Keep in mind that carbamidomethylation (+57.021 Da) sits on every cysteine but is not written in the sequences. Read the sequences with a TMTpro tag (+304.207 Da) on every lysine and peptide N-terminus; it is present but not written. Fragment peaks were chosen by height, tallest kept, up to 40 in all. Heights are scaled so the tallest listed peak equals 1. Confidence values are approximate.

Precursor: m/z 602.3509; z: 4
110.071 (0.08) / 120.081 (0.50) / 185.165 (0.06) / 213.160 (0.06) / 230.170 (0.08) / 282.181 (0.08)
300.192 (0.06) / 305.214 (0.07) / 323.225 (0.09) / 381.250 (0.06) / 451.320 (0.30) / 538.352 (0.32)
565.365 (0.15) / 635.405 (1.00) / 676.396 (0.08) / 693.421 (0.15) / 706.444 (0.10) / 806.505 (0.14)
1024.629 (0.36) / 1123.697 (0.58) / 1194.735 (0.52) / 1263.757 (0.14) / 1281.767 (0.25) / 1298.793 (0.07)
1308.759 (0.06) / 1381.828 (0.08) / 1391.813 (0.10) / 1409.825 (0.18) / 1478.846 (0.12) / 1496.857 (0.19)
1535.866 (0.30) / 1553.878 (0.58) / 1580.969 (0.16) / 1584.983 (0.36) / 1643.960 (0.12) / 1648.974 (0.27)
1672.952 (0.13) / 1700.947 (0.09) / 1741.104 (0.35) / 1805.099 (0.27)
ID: N[Deamidated]KTAVASQSGFAPSK, 95%
Mods: deamidation on N1
Monoisotopic mass: 2405.3736 Da
Precursor mass error: +0.4 ppm
Backbone bonds with an ion: 11 of 14
Observed mass: 2405.374 Da
Peak assignments:
  120.081 immonium F
  305.214 tag ion
  451.320 y1
  538.352 y2
  635.405 y3
  706.444 y4
  1024.629 b4
  1123.697 b5
  1194.735 b6
  1263.757 b7-H2O
  1281.767 b7
  1381.828 a8
  1391.813 b8-H2O
  1409.825 b8
  1478.846 b9-H2O
  1496.857 b9
  1535.866 b10-H2O
  1553.878 b10
  1672.952 a11
  1700.947 b11

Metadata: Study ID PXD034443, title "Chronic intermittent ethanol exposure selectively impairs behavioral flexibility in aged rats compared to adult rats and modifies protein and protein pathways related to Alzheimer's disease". The sample was obtained from Rattus norvegicus. Recorded for this sample: material: hippocampus; time: young adult (8 weeks old at start); tmt mix: ethanol gavage and water gavage rats; fraction: 11. The digest was prepared with trypsin. The experiment used Q Exactive HF as its mass spectrometer.